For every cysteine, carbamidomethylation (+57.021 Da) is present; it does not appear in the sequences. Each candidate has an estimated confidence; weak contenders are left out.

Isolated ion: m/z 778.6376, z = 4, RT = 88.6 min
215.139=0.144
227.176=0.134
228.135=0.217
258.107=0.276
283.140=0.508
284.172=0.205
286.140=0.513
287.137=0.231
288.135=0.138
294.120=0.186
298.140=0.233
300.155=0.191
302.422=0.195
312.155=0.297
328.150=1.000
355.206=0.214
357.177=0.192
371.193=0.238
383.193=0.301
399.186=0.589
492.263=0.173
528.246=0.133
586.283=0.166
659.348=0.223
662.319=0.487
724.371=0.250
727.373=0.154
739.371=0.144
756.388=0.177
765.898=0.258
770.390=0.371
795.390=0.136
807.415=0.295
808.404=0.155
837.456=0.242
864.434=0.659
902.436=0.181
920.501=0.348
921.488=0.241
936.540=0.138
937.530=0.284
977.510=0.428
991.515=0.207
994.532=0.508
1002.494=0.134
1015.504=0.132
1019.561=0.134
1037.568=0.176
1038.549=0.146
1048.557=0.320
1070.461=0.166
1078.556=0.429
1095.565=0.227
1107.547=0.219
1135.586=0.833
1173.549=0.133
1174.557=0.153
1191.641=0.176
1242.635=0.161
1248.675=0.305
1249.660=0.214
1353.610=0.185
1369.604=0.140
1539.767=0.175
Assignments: no ion series assigned
Leading candidate: no confident match

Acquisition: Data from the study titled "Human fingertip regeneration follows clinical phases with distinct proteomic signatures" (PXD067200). Source species: Homo sapiens. Sample details: material: wound fluid; clinical group: fingertip amputation wound; treatment: silicone finger cap. Proteins were digested with trypsin. Measured on Q Exactive HF.